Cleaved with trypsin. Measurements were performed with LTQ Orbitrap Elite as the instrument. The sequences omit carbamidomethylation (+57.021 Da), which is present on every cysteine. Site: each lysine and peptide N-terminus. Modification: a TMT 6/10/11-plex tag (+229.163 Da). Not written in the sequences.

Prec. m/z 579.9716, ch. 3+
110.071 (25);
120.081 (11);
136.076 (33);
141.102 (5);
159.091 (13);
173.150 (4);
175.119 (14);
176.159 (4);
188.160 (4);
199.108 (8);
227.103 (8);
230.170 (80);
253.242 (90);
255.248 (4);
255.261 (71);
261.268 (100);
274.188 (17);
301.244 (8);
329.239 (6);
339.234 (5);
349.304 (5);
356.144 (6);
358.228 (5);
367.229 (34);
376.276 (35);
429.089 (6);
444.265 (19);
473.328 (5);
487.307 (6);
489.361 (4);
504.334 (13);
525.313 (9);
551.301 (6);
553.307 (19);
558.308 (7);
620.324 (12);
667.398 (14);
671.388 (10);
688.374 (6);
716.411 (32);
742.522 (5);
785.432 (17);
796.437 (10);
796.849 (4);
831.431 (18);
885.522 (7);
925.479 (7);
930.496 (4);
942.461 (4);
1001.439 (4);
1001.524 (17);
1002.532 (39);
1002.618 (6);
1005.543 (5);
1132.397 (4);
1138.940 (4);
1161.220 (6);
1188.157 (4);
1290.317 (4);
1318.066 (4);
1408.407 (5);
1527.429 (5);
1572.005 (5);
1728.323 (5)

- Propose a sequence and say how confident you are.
  #1 HWYPEEYQK (prob. 0.99)

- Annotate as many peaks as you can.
  y1	376.276
y2	504.334
y3	667.398
y4	796.437
y5	925.479
b1	367.229
b2	553.307
b5	942.461
y2-NH3	487.307
a1	339.234
a2	525.313
a3	688.374
int(PEE)	356.144
H immonium	110.071
Y immonium	136.076
W immonium	159.091
cleaved tag	230.170

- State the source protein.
  Oligoribonuclease (MGAL_10B022539, A0A8B6H775), residues 182 to 190.

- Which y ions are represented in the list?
  y1, y2, y3, y4 and y5.

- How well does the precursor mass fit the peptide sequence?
  Calculated m/z 579.9715 implies an error of +0.1 ppm.